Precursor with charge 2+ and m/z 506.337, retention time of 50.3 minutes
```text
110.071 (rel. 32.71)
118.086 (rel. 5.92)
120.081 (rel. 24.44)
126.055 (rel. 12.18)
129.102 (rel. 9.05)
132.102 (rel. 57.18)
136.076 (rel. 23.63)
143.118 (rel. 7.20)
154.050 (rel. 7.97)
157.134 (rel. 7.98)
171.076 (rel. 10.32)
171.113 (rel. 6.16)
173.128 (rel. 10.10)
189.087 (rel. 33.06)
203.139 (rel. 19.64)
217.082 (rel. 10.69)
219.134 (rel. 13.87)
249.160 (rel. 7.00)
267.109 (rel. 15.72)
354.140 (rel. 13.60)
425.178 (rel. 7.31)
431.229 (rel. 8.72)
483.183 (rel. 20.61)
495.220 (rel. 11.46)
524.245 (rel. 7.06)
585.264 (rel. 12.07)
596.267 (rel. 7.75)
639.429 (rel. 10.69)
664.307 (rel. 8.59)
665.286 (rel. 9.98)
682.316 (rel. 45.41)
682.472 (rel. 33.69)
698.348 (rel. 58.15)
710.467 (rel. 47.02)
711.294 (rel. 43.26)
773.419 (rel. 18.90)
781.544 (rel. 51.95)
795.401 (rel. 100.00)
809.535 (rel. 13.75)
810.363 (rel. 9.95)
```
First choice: KRLLQAVAL [85%] / KIRQALVAI [15%]
PTMs: none
Chemical formula: C46H86N14O11
Theoretical neutral mass: 1010.6600 Da
Observed mass: 1010.659 Da
Order taken from the database: K1-Q5
Interpreted peaks (best match):
y1 132.10
y2 203.14
b5 639.43
b6 710.47
b7 809.54
a6 682.47
a7 781.54
Likely co-fragmented peptide: HESAVTGLSL, 2+, precursor 507.27. Ions: y2 219.13, b2 267.11, b3 354.14, b4 425.18, b5 524.25, b7 682.32, b8 795.40

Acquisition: Species of origin: Homo sapiens. Recorded for this sample: material: lung tumor tissue; clinical group: non-small cell lung carcinoma; extract: MHC class I immunoprecipitation (W6/32), eluted peptides. The samples were not digested with a protease. Instrument used: orbitrap.